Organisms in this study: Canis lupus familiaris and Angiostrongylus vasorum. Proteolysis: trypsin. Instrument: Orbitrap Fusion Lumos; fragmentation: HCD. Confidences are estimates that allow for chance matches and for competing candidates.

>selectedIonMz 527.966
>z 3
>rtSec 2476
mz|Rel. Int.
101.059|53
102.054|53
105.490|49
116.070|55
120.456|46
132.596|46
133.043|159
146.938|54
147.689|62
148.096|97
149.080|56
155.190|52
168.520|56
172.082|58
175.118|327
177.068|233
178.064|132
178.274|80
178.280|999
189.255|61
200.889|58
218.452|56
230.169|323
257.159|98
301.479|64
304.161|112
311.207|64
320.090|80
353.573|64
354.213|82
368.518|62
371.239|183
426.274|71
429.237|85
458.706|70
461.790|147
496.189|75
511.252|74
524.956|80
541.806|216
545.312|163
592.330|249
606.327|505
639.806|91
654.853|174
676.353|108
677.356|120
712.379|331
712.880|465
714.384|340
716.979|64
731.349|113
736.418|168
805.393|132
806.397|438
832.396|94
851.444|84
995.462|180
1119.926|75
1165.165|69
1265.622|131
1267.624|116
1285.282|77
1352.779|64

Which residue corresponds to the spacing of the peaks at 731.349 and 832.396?
Between the peaks lies a gap of 101.047, matching threonine (T), for which the residue mass is 101.048.

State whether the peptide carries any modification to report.
Yes, it carries a TMT 6/10/11-plex tag on the N-terminus, a TMT 6/10/11-plex tag on K1 and carbamidomethylation on C5.

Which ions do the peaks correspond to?
175.118 -> y1 +R, 371.239 -> y3 +PV, 731.349 -> y6 +AC[Carbamidomethyl]E, 832.396 -> y7 +T, 995.462 -> y8 +Y, 426.274 -> b3 2+ +[TMT6plex]-K[TMT6plex]YT, 461.790 -> b4 2+ +A, 541.806 -> b5 2+ +C[Carbamidomethyl], 606.327 -> b6 2+ +E, 654.853 -> b7 2+ +P, 257.159 -> y2-NH3, 354.213 -> y3-NH3, 496.189 -> internal YTAC[Carbamidomethyl], 102.054 -> immonium E, 133.043 -> immonium C(cam), 230.169 -> cleaved tag

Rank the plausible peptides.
{"[TMT6plex]-K[TMT6plex]YTAC[Carbamidomethyl]EPVR": 0.99}

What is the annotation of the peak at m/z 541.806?
The peak at m/z 541.806 is the ion b5 2+, which here means the first 5 residues (KYTAC), charge 2+.

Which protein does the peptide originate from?
Prothrombin (F2, A0A8C0SEK6, Canis lupus), residues 85 to 93.

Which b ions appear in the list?
b3, b4, b5, b6 and b7.

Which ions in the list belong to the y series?
y1, y3, y6, y7 and y8.